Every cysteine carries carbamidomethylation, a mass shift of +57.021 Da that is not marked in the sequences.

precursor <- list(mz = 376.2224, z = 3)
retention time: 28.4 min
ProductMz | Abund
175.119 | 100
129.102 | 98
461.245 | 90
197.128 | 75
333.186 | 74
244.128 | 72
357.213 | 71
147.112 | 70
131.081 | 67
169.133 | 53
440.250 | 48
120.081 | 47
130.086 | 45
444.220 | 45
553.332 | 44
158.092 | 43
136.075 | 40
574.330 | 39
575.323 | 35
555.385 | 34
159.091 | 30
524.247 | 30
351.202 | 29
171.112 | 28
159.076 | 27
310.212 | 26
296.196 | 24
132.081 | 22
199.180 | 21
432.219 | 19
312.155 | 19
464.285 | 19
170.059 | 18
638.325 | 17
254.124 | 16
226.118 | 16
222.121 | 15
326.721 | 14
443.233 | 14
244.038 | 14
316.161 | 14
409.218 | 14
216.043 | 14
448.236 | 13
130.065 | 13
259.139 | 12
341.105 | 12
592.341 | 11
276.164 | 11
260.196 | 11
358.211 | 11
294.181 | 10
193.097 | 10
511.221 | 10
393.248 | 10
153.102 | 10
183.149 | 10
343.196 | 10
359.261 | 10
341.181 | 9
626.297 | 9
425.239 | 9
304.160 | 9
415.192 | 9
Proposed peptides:
1. KDPVLLQGTR, probability 99%
Modified residues: none; Error: -4.6 ppm; Bond coverage: 8 of 9; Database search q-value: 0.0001; From protein: Lysine-specific demethylase 3B (Kdm3b, Q6ZPY7); Location: 103-112; Observed mass: 1125.645 Da
Marked peaks: 158.092: y1-NH3 | 175.119: y1 | 222.121: y4-H2O(2+) | 226.118: b2-H2O | 244.128: b2 | 259.139: y2-NH3 | 276.164: y2 | 310.212: int. PVL | 312.155: int. DPV | 316.161: y3-NH3 | 333.186: y3 | 341.181: b3 | 425.239: int. DPVL | 440.250: b4 | 443.233: y4-H2O | 444.220: y4-NH3 | 461.245: y4 | 553.332: b5 | 574.330: y5

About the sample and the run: The biological source of the sample is Mus musculus. Sample conditions: material: male germ cells; fraction: fraction 3. Proteins were digested with trypsin. Acquisition details: instrument Q Exactive HF, fragmentation HCD.